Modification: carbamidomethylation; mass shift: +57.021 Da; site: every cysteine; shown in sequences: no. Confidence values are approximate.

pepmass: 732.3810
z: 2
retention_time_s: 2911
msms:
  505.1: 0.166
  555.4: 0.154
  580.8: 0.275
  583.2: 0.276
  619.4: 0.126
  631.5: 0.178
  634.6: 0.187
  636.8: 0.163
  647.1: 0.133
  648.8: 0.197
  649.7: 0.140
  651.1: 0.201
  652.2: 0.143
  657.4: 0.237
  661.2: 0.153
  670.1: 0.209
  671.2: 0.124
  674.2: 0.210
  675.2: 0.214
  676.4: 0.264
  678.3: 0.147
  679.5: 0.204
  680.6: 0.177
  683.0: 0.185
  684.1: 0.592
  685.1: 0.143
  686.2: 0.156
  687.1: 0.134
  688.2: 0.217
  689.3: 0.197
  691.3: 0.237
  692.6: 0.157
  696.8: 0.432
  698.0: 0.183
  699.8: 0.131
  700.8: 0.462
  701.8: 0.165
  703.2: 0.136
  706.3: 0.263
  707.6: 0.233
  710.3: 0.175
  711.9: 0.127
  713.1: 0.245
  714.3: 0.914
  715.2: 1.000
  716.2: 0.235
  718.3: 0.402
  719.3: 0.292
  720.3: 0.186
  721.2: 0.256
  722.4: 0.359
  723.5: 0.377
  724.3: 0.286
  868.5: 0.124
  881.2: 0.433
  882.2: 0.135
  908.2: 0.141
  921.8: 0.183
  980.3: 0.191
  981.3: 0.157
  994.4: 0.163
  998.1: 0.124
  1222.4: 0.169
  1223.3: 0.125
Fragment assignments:
y5	661.2
y6	718.3
y7	881.2
y8	980.3
y10	1222.4
b5	583.2
a5	555.4
precursor-H2O²⁺	723.5
y7 iso1	882.2
y10 iso1	1223.3
Candidate: KIEIVYGPECQK [strong, 90%]
Mass error: -1.1 ppm
Share of listed intensity explained: 16%
Backbone bonds with an ion: 5 of 11
Measured neutral mass: 1462.747 Da
Residues the ladder does not order: K1-I2, E3-I4, P8-K12

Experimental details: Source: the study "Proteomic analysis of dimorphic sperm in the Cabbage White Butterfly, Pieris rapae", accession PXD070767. Species: Pieris rapae rapae. Recorded for this sample: health: wild-caught adult male. The digestion used trypsin. The instrument was Orbitrap Fusion Lumos, and the fragmentation method was CID. Low-resolution MS/MS; allow 0.5 m/z on fragment masses.